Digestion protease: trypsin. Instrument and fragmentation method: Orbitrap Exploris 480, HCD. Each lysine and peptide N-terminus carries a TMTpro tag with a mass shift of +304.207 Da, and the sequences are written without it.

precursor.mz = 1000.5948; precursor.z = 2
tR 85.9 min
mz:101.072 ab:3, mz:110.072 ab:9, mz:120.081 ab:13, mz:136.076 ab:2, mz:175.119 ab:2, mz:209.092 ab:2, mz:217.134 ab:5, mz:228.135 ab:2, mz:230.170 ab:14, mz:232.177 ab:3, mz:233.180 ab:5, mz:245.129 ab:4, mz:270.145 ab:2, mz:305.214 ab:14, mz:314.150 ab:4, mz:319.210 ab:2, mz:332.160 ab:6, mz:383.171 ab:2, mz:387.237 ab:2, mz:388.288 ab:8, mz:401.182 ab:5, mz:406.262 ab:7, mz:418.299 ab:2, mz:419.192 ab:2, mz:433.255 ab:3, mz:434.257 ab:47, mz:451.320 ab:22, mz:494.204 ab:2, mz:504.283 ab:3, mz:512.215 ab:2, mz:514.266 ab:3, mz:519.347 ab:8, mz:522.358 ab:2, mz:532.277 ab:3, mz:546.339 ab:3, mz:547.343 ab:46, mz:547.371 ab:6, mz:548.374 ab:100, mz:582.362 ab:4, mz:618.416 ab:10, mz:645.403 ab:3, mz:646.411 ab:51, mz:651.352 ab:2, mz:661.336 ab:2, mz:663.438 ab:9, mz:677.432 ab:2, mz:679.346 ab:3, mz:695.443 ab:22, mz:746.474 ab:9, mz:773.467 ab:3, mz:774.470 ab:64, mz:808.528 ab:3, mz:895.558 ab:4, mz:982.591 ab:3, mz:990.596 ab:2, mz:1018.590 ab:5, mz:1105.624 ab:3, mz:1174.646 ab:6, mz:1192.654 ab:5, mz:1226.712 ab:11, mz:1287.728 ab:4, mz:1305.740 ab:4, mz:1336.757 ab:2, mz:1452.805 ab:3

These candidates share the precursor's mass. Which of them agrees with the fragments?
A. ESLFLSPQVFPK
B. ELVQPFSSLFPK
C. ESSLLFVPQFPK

Answer: B (ELVQPFSSLFPK). The b and y ion matches total 6 for A, 16 for B and 6 for C.

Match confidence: 99%
Annotated peaks: 101.072 imm(Q); 120.081 imm(F); 217.134 int. PF-CO; 228.135 int. VQ; 245.129 int. PF; 305.214 cleaved tag; 314.150 int. PFS-H2O; 332.160 int. PFS; 406.262 a1; 419.192 int. PFSS; 434.257 b1; 451.320 y1; 519.347 a2; 532.277 int. PFSSL; 547.343 b2; 548.374 y2; 618.416 a3; 646.411 b3; 677.432 y3-H2O; 679.346 int. PFSSLF; 695.443 y3; 746.474 a4; 774.470 b4; 808.528 y4; 895.558 y5; 982.591 y6; 990.596 a6; 1018.590 b6; 1105.624 b7; 1174.646 b8-H2O; 1192.654 b8; 1226.712 y8; 1287.728 b9-H2O; 1305.740 b9; 1336.757 y9-H2O; 1452.805 b10